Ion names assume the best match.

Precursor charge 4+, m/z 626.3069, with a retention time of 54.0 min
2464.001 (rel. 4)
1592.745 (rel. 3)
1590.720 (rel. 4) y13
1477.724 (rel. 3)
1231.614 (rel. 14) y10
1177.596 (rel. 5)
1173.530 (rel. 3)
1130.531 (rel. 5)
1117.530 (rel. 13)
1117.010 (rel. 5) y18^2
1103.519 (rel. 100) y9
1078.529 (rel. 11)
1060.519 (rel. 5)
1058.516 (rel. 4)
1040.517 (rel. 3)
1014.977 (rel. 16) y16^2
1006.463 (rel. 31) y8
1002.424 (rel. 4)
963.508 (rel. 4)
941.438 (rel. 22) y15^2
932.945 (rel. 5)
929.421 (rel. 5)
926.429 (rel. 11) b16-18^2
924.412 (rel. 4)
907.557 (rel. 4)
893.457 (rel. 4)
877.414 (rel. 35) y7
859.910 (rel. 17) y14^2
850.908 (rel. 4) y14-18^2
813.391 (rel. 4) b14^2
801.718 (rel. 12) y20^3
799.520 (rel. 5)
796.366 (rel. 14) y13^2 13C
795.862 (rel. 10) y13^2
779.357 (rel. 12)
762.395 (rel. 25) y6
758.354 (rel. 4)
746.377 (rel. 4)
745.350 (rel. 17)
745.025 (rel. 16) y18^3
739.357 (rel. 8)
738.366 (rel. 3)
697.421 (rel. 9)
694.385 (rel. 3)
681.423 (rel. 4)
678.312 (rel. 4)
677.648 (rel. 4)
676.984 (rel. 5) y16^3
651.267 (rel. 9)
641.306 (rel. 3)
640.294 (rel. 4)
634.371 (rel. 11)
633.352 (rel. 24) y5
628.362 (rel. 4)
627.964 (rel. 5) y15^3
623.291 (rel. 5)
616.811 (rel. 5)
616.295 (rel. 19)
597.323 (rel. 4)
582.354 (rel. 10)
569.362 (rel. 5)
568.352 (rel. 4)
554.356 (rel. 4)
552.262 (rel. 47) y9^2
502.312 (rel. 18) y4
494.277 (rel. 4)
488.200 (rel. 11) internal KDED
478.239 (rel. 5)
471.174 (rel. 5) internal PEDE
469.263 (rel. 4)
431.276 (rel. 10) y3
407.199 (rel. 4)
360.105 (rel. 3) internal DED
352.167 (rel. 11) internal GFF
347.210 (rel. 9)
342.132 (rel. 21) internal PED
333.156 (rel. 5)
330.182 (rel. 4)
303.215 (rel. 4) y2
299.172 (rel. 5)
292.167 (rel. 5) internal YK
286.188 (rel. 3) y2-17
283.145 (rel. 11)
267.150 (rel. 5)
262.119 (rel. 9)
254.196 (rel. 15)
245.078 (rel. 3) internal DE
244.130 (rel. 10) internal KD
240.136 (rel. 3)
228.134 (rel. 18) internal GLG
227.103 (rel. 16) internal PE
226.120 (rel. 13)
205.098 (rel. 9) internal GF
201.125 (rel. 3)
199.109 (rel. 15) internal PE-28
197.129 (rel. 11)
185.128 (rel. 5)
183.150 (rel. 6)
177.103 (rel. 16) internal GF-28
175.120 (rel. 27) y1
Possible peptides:
#1 VGLGFFYKDEDKPEDEMAQKR (confidence 0.99)
Mods: none
Theoretical neutral mass: 2501.1897 Da
Matched intensity: 63%
Cleavages seen: 16 of 20
Source protein: Calmodulin-regulated spectrin-associated protein 3 (CAMSAP3, Q9P1Y5)
Residues: 883-903
Species: Homo sapiens
Observed mass: 2501.198 Da
Residues the ladder does not order: G2-L3, G4-F5, D9-D11

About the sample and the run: The biological source of the sample is Homo sapiens. Sample conditions: material: cultured colon cancer cells; method: Q Exactive LC-MS/MS. Proteins were proteolysed with trypsin. Fragmentation was done with HCD.